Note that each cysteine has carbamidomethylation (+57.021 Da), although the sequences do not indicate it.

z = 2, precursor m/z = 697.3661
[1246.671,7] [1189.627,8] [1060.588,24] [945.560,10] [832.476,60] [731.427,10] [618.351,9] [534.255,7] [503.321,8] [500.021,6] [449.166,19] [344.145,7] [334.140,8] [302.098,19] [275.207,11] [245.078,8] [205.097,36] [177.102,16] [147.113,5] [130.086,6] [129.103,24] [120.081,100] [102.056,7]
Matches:
  FGEDITLDDLKK [0.99]
Calculated mass: 1392.7137 Da
Share of listed intensity explained: 95%
Bonds covered: 9 of 11
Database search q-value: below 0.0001
Neutral mass: 1392.718 Da
Ion assignments:
imm(E) 102.056
imm(F) 120.081
y(1)-H2O 129.103
y(1)-NH3 130.086
y(1) 147.113
a(2) 177.102
b(2) 205.097
internal ED 245.078
y(2) 275.207
internal GED 302.098
b(3) 334.140
internal LDD 344.145
b(4) 449.166
y(4) 503.321
y(5) 618.351
y(6) 731.427
y(7) 832.476
y(8) 945.560
y(9) 1060.588
y(10) 1189.627

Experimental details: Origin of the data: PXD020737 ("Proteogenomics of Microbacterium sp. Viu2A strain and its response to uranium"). Biological source: Microbacterium sp. Sample details: strain: Viu2A. Protein digestion was performed with trypsin. Spectrometer: Q Exactive HF.